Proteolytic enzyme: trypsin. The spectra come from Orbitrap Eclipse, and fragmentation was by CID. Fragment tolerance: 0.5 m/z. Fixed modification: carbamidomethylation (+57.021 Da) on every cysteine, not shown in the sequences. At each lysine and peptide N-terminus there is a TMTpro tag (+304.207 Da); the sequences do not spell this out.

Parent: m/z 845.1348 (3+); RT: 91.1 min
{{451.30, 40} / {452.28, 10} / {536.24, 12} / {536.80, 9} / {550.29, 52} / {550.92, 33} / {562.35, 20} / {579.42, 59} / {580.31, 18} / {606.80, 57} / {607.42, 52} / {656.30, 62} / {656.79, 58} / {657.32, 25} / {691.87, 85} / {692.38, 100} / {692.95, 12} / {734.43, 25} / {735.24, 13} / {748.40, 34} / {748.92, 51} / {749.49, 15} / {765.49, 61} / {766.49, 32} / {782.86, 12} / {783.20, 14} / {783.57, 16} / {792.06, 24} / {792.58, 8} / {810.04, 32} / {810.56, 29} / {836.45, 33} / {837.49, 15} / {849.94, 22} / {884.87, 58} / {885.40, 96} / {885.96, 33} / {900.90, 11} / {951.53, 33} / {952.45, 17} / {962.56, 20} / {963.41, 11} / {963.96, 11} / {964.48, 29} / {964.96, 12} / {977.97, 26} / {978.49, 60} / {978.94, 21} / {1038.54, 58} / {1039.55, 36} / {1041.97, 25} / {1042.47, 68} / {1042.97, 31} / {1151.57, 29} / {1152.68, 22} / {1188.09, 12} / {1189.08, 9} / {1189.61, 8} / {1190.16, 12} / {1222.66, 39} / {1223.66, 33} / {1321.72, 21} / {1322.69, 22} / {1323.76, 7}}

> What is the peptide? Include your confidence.
  SQVDIDHLVALSDAWQK, 99%

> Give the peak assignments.
451.30 [y1], 452.28 [y1 M+1], 550.29 [b7 2+], 562.35 [y2-NH3], 579.42 [y2], 580.31 [y2 M+1], 606.80 [b8 2+], 656.30 [b9 2+], 691.87 [b10 2+], 734.43 [b4], 735.24 [b4 M+1], 748.92 [b11 2+], 765.49 [y3], 766.49 [y3 M+1], 792.06 [b12 2+], 836.45 [y4], 837.49 [y4 M+1], 849.94 [b13 2+], 885.40 [b14 2+], 900.90 [y13 2+], 951.53 [y5], 952.45 [y5 M+1], 962.56 [b6], 963.41 [b6 M+1], 978.49 [b15 2+], 1038.54 [y6], 1039.55 [y6 M+1], 1042.47 [b16 2+], 1151.57 [y7], 1152.68 [y7 M+1], 1222.66 [y8], 1223.66 [y8 M+1], 1321.72 [y9]